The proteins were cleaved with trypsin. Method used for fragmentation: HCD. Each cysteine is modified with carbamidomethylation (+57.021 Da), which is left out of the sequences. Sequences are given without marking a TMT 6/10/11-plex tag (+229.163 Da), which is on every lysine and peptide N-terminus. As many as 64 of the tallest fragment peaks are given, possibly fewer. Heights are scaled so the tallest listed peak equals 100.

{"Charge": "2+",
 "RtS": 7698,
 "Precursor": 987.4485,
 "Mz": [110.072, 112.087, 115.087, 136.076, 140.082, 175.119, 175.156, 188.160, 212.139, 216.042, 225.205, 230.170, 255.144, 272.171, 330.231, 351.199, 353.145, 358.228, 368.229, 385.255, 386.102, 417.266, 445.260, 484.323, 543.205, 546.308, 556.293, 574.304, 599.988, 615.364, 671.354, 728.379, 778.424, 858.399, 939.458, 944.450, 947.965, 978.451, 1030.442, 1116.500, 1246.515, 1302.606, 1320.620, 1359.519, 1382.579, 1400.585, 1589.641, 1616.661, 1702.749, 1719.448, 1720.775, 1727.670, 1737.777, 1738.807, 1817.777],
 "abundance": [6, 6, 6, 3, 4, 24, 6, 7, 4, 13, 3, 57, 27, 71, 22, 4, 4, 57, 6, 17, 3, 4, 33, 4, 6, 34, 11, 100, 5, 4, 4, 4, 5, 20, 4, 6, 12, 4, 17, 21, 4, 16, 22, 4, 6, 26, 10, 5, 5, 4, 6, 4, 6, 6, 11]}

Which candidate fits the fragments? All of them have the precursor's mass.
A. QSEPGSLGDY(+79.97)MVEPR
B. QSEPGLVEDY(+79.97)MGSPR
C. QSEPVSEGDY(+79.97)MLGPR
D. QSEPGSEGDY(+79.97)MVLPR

(D)
The counts of b and y ions that match are 11 for A, 11 for B, 9 for C and 19 for D.

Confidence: firm
Annotation: 112.087 = imm(R-NH3); 136.076 = imm(Y); 175.119 = y1; 216.042 = imm(Y(ph)); 230.170 = whole tag; 255.144 = y2-NH3; 272.171 = y2; 330.231 = a1; 358.228 = b1; 368.229 = y3-NH3; 385.255 = y3; 417.266 = a2; 445.260 = b2; 484.323 = y4; 543.205 = int PGSEGD; 546.308 = a3; 556.293 = b3-H2O; 574.304 = b3; 615.364 = y5; 671.354 = b4; 728.379 = b5; 858.399 = y6; 944.450 = b7; 1030.442 = y8; 1116.500 = b9; 1246.515 = y10; 1359.519 = b10; 1382.579 = y12-H2O; 1400.585 = y12; 1589.641 = b12; 1616.661 = y14